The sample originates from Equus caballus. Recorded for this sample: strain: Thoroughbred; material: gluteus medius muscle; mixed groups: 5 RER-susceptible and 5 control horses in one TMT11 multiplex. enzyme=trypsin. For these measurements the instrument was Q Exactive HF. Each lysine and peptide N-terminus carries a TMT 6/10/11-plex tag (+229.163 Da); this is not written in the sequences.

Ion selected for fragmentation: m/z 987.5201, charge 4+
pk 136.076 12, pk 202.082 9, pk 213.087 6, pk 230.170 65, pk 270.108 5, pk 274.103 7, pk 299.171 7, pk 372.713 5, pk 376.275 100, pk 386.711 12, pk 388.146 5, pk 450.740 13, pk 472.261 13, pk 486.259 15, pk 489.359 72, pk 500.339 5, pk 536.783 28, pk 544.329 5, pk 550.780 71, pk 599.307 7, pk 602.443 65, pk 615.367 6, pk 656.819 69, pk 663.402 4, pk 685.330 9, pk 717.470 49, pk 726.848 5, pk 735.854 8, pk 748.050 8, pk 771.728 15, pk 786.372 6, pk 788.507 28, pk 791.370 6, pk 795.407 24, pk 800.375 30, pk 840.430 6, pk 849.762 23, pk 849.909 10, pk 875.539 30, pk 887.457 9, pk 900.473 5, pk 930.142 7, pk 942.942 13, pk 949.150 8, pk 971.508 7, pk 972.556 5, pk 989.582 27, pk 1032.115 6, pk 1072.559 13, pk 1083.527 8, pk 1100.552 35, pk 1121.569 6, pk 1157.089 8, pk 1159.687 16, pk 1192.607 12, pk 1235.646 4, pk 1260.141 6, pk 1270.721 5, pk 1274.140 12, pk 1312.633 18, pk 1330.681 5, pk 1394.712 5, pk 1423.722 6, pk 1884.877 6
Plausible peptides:
- QREEQAEPDGTEVADKAAYLQGLNSADLLK [very likely]
Theoretical neutral mass: 3946.0892 Da
Error: -9.6 ppm
Share of listed intensity explained: 93%
Bond coverage: 25 of 29
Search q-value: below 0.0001
Precursor neutral mass: 3946.051 Da
Annotation:
m/z 376.275: y1
m/z 489.359: y2
m/z 602.443: y3
m/z 717.470: y4
m/z 788.507: y5
m/z 875.539: y6
m/z 989.582: y7
m/z 1159.687: y9
m/z 1032.115: y15++
m/z 386.711: b4++
m/z 900.473: b5
m/z 450.740: b5++
m/z 971.508: b6
m/z 486.259: b6++
m/z 1100.552: b7
m/z 550.780: b7++
m/z 599.307: b8++
m/z 1312.633: b9
m/z 656.819: b9++
m/z 685.330: b10++
m/z 735.854: b11++
m/z 800.375: b12++
m/z 849.909: b13++
m/z 1884.877: b15
m/z 942.942: b15++
m/z 1121.569: b16++
m/z 748.050: b16+++
m/z 1157.089: b17++
m/z 771.728: b17+++
m/z 1192.607: b18++
m/z 795.407: b18+++
m/z 1274.140: b19++
m/z 849.762: b19+++
m/z 1330.681: b20++
m/z 887.457: b20+++
m/z 1394.712: b21++
m/z 930.142: b21+++
m/z 949.150: b22+++
m/z 972.556: y7-NH3
m/z 1270.721: y10-NH3
m/z 1083.527: b7-NH3
m/z 726.848: b11-H2O++
m/z 791.370: b12-H2O++
m/z 1072.559: a7
m/z 202.082: internal NS
m/z 213.087: internal PD
m/z 270.108: internal PDG
m/z 274.103: internal DGT
m/z 299.171: internal LQG
m/z 388.146: internal NSAD
m/z 500.339: internal KAA
m/z 544.329: internal ADK
m/z 615.367: internal ADKA
m/z 663.402: internal KAAY
m/z 136.076: Imm-Y
m/z 230.170: tag ion